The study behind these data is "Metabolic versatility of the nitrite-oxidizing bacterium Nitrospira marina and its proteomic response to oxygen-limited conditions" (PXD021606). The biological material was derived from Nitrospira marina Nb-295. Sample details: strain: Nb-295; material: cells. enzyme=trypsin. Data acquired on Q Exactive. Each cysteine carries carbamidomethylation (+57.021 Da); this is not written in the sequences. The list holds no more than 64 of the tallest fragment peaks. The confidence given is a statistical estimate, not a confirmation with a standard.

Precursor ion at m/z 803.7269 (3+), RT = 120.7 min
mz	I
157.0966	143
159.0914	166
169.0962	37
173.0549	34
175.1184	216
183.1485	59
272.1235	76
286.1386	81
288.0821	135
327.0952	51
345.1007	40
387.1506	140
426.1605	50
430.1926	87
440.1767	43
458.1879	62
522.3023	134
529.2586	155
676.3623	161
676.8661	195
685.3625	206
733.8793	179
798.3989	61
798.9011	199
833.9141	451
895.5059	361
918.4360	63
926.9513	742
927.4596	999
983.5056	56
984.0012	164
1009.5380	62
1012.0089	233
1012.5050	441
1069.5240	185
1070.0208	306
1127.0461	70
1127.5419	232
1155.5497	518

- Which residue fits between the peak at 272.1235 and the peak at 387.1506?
  Peak-to-peak difference 115.0271; matches aspartate (D), residue mass 115.0269.

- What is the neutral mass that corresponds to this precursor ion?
  That works out to 2408.159 Da: (m/z − 1.00728) × 3.

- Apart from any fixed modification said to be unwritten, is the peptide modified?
  None to report.

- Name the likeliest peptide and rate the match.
  VGDDGLWAEDRWNPLYYAIR [99%]

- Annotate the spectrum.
  927.4596: y14++ 13C
926.9513: y14++
1155.5497: y19++
833.9141: y13++
1012.5050: y16++ 13C
895.5059: y7
1070.0208: y17++ 13C
1012.0089: y16++
175.1184: y1
685.3625: y5
676.8661: y10++ 13C
1069.5240: y17++
733.8793: y11++
159.0914: imm. W
676.3623: y10++
157.0966: b2
387.1506: b4
288.0821: internal GDD
522.3023: y4
286.1386: internal DGL
272.1235: b3
1127.0461: y18++
918.4360: y14-NH3++
1009.5380: y8
798.3989: y12++
983.5056: y15++
426.1605: b5-H2O
345.1007: internal GDDG
173.0549: internal GD